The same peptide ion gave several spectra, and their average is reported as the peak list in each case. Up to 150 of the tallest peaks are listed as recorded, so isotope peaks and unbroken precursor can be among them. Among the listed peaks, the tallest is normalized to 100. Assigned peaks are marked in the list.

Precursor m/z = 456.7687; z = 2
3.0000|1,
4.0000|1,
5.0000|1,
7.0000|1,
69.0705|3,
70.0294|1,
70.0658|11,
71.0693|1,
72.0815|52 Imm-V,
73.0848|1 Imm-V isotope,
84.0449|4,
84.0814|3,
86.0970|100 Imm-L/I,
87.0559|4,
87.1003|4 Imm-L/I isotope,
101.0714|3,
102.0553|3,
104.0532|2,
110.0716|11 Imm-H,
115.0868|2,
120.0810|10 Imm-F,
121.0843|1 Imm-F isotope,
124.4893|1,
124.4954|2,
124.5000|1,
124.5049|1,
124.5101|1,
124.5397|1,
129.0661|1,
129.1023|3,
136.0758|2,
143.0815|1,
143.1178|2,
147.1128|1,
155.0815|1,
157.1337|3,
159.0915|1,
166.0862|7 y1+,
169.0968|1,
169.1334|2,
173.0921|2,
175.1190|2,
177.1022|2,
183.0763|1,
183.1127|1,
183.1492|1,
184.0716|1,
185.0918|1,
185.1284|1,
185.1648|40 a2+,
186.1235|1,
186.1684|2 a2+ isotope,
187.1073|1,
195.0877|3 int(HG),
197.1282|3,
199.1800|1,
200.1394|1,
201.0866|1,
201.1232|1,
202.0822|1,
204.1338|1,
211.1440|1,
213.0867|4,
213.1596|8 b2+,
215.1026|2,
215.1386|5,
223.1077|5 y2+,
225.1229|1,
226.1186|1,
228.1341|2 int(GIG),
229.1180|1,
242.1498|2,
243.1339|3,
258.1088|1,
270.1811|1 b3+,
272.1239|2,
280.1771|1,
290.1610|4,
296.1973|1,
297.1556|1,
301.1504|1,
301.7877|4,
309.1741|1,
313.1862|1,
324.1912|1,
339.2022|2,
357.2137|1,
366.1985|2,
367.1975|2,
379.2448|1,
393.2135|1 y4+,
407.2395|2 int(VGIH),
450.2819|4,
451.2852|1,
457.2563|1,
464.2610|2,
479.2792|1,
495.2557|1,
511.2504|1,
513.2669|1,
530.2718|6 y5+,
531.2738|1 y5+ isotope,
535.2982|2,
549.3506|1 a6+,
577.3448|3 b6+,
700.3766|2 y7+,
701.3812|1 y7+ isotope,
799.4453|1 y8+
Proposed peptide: IVGIHGIGF [almost certain, 99%]
Mods: none; Calculated mass: 911.5229 Da; Intensity explained: 66%; From protein: Glutathione reductase (gor, P06715); Protein positions: 402-410; Species: Escherichia coli; Stretches of unproven order: none

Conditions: This sample is of Escherichia coli origin. Peptide fragmentation: HCD.